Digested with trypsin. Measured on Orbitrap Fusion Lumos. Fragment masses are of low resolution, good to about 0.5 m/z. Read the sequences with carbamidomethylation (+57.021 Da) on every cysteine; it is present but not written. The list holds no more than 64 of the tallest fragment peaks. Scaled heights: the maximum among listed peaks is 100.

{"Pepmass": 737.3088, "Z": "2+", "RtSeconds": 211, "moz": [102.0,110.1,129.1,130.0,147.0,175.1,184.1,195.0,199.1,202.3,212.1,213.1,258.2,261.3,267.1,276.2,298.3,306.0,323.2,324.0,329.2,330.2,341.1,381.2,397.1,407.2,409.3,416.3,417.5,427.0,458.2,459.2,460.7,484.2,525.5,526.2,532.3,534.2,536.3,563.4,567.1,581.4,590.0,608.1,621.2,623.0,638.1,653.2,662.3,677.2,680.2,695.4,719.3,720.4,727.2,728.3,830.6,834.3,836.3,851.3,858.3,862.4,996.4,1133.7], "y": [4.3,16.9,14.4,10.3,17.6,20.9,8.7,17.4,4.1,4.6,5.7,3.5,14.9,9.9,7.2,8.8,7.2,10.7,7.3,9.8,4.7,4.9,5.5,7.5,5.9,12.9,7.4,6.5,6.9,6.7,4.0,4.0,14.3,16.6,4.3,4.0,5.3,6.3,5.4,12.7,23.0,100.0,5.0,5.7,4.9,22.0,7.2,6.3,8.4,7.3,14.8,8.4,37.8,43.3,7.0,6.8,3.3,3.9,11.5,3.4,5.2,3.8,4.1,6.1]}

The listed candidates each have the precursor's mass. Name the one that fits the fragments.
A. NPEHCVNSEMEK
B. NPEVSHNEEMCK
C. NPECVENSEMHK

Candidate A. For the b and y ions, the match counts are 15 for A, 6 for B and 6 for C.

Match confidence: high, 99%
Matched peaks: {"110.1": "imm(H)", "129.1": "y1-H2O", "147.0": "y1", "184.1": "a2", "195.0": "b2-NH3", "212.1": "b2", "258.2": "y2-H2O", "276.2": "y2", "323.2": "b3-H2O", "324.0": "b3-NH3", "341.1": "b3", "407.2": "y3", "536.3": "y4", "567.1": "y9++", "621.2": "b5-NH3", "623.0": "y5", "638.1": "b5", "680.2": "y11++", "719.3": "b6-H2O", "834.3": "b7-NH3", "836.3": "y7", "851.3": "b7", "996.4": "y8"}